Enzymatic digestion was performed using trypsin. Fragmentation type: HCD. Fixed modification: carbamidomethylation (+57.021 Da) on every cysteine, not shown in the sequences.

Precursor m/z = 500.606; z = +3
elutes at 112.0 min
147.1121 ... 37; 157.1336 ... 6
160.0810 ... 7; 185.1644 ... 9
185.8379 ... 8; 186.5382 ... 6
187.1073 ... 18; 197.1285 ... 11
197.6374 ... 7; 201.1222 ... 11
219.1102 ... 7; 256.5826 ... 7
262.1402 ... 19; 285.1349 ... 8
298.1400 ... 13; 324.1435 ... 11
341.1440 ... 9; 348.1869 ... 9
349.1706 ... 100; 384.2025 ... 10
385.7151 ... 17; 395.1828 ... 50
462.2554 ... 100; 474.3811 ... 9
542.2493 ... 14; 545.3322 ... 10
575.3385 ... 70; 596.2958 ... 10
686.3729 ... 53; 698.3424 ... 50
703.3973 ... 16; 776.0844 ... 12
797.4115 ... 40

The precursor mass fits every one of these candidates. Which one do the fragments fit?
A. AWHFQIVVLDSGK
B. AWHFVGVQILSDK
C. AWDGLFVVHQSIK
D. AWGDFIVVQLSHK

Select B (AWHFVGVQILSDK). Matched b and y fragment ions: 3 for A, 10 for B, 1 for C and 1 for D.

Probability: 99%
Peak assignments:
147.1121,y1
201.1222,int. LS
262.1402,y2
285.1349,int. HF
324.1435,int. WH
349.1706,y3
384.2025,int. HFV
395.1828,b3
462.2554,y4
542.2493,b4
575.3385,y5
686.3729,y6-NH3
698.3424,b6
703.3973,y6
797.4115,b7